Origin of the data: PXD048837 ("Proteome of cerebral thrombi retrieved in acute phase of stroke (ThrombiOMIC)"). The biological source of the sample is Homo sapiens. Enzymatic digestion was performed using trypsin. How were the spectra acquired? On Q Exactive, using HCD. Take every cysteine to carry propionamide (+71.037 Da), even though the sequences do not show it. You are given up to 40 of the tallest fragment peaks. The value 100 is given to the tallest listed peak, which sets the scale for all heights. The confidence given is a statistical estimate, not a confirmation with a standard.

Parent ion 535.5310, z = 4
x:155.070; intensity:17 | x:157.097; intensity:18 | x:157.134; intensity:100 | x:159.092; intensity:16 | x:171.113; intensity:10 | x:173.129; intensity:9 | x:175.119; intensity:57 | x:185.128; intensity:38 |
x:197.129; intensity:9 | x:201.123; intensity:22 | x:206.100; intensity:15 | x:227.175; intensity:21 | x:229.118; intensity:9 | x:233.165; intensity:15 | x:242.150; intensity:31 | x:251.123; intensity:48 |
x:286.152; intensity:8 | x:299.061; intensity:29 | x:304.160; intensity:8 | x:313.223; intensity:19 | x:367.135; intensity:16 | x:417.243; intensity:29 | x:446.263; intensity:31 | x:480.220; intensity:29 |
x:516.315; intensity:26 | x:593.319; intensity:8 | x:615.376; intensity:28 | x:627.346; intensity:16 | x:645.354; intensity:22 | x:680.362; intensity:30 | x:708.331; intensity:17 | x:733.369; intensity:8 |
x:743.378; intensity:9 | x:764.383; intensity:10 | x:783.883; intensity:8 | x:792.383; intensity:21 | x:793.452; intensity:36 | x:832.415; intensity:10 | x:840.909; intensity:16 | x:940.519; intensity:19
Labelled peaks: y1 175.119, y2 304.160, y3 417.243, y4 516.315, b2 185.128, b3 242.150, y2-H2O 286.152, a2 157.134, imm W 159.092
Peptide: ALGVPSSPYTWLTVEVLER plus a sodium ion in place of a proton (+21.982 Da), site not determined
Reliability: 40%